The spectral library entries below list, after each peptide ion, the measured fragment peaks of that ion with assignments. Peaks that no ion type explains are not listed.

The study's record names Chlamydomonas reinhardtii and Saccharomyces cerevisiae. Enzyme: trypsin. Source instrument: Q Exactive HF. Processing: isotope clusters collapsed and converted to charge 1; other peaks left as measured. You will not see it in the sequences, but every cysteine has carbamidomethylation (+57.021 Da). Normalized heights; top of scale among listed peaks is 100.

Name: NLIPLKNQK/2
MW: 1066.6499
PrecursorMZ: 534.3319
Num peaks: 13
84.081 27 imm(K-NH3)
86.097 84 imm(L/I)
101.071 8 imm(Q)
129.102 69 y1-H2O
130.087 11 y1-NH3
147.113 27 y1
200.140 86 a2
228.135 96 b2
275.171 24 y2
341.218 33 b3
372.185 6 y3-NH3
727.447 100 y6
840.529 7 y7
Reliability: very high

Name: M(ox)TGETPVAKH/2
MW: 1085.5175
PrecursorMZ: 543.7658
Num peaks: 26
84.045 7 imm(E-H2O)
84.081 16 imm(K-NH3)
102.055 4 imm(E)
110.071 33 imm(H)
156.077 100 y1
169.134 2 internal PV-CO
185.093 8 b2-CH4SO
197.127 4 internal PV
200.139 25 internal AK
221.096 20 a2
231.079 2 b2-H2O
249.090 41 b2
268.165 13 internal PVA
284.172 12 y2
306.112 5 b3
355.208 18 y3
396.260 26 internal PVAK
417.143 8 b4-H2O
435.152 7 b4
461.240 5 y9-H2O++
466.233 4 b9++
534.757 8 p-H2O++
536.206 6 b5
551.331 43 y5
652.377 12 y6
838.440 30 y8
Reliability: very high

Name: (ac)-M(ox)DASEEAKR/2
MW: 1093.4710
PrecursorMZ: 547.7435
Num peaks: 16
84.082 21 imm(K-NH3)
102.055 11 imm(E)
158.092 11 y1-NH3
162.058 18 a1
175.120 37 y1
190.053 100 b1
241.082 19 b2-CH4SO
305.081 40 b2
312.119 7 b3-CH4SO
453.216 8 y8++
503.294 10 y4
632.342 17 y5
702.342 18 y6-NH3
719.375 59 y6
790.416 14 y7
905.432 76 y8
Reliability: very high

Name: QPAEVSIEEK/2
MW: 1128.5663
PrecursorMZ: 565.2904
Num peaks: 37
84.045 9 imm(E-H2O)
84.081 25 imm(K-NH3)
86.097 44 imm(L/I)
101.071 11 a1
102.055 30 imm(E)
129.102 100 y1-H2O
130.087 27 y1-NH3
147.113 49 y1
169.098 6 internal PA
173.092 21 internal AE-CO
173.128 9 internal SI-CO
187.108 13 internal VS
201.087 91 internal AE
201.124 11 internal SI
208.108 38 b2-H2O
209.092 48 b2-NH3
258.145 51 y2-H2O
276.155 55 y2
280.128 8 b3-NH3
300.156 8 internal AEV
387.188 40 y3-H2O
405.198 28 y3
408.187 6 b4-H2O
409.172 39 b4-NH3
459.210 6 internal SIEE
508.243 7 b5-NH3
518.284 15 y4
594.287 21 b6-H2O
605.313 93 y5
704.382 72 y6
707.369 22 b7-H2O
815.418 10 y7-H2O
833.427 16 y7
836.414 49 b8-H2O
904.462 40 y8
965.452 25 b9-H2O
1001.523 7 y9
Reliability: very high

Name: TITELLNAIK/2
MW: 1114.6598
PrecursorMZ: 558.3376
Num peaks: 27
84.045 3 imm(E-H2O)
84.081 5 imm(K-NH3)
86.097 29 imm(L/I)
102.055 2 imm(E)
129.102 9 y1-H2O
130.087 4 y1-NH3
147.113 9 y1
158.092 3 internal NA-CO
186.087 3 internal NA
187.144 100 a2
197.129 1 b2-H2O
203.103 4 internal TE-CO
215.139 18 b2
228.135 2 internal LN
231.097 7 internal TE
243.133 1 internal EL
260.197 3 y2
299.172 5 internal LNA
316.189 2 b3
326.171 2 internal ITE-H2O
331.235 4 y3
344.181 5 internal ITE
412.254 3 internal LLNA
445.278 7 y4
671.446 9 y6
800.486 4 y7
901.535 28 y8
Reliability: very high

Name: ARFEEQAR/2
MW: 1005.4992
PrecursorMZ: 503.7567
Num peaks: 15
112.087 1 imm(R-NH3)
158.093 2 y1-NH3
175.119 8 y1
211.119 7 b2-NH3
228.146 2 b2
229.130 1 y2-NH3
374.214 3 y3
632.301 2 y5
633.301 3 b5
761.358 2 b6
779.368 7 y6
804.399 1 a7
832.396 1 b7
918.443 3 y7-NH3
1006.506 100 p
Reliability: very high